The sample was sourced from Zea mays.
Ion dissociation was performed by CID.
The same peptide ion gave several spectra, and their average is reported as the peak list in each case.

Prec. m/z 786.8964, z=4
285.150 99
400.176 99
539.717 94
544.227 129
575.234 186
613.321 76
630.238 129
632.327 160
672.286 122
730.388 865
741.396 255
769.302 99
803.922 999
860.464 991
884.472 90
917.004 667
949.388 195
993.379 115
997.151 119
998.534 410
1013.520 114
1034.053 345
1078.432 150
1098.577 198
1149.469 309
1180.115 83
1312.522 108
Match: GVQDGSQNYEAYLLFPVHLEGTLHDITK
Match confidence: 99%
Other possibilities: -
Formula: C142H214N36O45
Monoisotopic mass: 3143.5564 Da
Intensity explained: 88%
Cleavages seen: 16 of 27
Assigned peaks: b3 (285.150), b4 (400.176), b6 (544.227), y5 (613.321), y11(2+) (632.327), b7 (672.286), y13(2+) (730.388), b8-NH3 (769.302), y14(2+) (803.922), y15(2+) (860.464), y8 (884.472), y16(2+) (917.004), b9 (949.388), y17(2+) (998.534), y9 (1013.520), y18(2+) (1034.053), b10 (1078.432), y19(2+) (1098.577), b11 (1149.469), y20(2+) (1180.115), b12 (1312.522)